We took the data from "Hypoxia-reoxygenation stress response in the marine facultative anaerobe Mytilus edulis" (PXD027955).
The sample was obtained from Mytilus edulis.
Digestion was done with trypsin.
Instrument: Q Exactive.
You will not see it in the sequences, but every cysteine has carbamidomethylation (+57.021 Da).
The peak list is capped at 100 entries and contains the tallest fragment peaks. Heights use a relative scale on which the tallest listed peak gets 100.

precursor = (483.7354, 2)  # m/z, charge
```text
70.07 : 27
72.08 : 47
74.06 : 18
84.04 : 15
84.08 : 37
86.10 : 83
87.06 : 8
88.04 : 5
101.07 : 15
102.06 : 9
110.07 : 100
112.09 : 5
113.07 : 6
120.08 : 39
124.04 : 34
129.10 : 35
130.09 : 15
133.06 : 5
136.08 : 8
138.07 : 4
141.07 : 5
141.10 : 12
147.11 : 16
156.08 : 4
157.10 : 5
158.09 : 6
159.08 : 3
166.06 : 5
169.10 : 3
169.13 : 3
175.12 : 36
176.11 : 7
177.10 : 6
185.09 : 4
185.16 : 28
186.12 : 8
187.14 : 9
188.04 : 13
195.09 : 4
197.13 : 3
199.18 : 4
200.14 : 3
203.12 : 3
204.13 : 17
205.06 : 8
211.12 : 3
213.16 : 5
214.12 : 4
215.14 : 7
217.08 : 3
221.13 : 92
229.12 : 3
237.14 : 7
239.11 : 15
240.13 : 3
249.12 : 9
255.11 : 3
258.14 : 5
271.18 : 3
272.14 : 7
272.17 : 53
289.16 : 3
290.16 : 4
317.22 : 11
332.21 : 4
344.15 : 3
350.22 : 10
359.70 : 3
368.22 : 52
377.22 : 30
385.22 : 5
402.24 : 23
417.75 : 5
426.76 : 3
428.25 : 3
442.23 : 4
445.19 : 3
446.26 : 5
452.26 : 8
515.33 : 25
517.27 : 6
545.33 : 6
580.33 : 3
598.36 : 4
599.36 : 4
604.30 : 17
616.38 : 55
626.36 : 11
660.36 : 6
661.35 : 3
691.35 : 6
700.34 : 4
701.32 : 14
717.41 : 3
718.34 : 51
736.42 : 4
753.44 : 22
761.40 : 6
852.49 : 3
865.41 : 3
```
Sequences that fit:
* TFNSDNIR (0.99)
Modifications: none | Precursor mass error: -0.4 ppm | Bond coverage: 6 of 7 | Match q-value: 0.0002 | Observed mass: 965.456 Da | Order taken from the database: N6-I7
Fragment assignments:
m/z 74.06: a1
m/z 86.10: immonium L/I
m/z 87.06: immonium N
m/z 88.04: immonium D
m/z 112.09: immonium R-NH3
m/z 120.08: immonium F
m/z 158.09: y1-NH3
m/z 175.12: y1
m/z 221.13: a2
m/z 249.12: b2
m/z 271.18: y2-NH3
m/z 385.22: y3-NH3
m/z 402.24: y3
m/z 517.27: y4
m/z 604.30: y5
m/z 700.34: y6-H2O
m/z 701.32: y6-NH3
m/z 718.34: y6
m/z 865.41: y7